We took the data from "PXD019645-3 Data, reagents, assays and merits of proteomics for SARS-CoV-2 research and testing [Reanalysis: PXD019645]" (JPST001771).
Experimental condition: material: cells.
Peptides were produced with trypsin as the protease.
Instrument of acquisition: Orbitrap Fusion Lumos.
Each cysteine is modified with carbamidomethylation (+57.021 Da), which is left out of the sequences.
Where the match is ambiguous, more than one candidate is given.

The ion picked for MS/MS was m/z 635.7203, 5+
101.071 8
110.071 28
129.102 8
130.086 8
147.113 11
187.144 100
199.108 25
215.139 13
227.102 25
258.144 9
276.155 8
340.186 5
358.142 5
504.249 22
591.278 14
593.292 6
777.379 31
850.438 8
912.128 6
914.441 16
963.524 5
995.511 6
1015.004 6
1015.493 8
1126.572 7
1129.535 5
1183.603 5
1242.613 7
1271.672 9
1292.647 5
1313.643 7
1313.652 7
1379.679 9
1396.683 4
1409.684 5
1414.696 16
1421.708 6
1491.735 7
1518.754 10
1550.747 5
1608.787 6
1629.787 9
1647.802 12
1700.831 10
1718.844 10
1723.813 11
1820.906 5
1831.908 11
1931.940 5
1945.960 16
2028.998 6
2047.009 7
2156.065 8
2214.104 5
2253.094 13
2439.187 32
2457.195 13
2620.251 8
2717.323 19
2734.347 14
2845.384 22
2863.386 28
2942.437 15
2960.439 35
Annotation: y1 +K (147.113), y2 +E (276.155), y4 +PM (504.249), y5 +S (591.278), y7 +SV (777.379), y8 +H (914.441), y9 +T (1015.493), y10 +N (1129.535), y11 +L (1242.613), y12 +A (1313.652), y13 +T (1414.696), y15 +GH (1608.787), y16 +D (1723.813), y25 (2734.347), y25+++ (912.128), y26 +E (2863.386), y27 +P (2960.439), b2 +TI (215.139), b24++ (1292.647), y1-H2O (129.102), y1-NH3 (130.086), y2-H2O (258.144), y13-H2O (1396.683), y25-NH3 (2717.323), y26-H2O (2845.384), y27-H2O (2942.437), a2 (187.144), internal PE-CO (199.108), internal PE (227.102), internal IPE (340.186), internal PME (358.142), immonium H (110.071)
Best candidate: TIPELSVRPSELEDGHTALNTHSVSPMEK
Posterior probability: 99%
Mods: none
Formula: C135H220N38O48S
Precursor error: -0.4 ppm
Share of listed intensity explained: 66%
Backbone bonds with an ion: 16 of 28
Measured neutral mass: 3173.565 Da
Order not shown by the fragments: T1-I2, L5-E13, G15-H16, S23-V24, P26-M27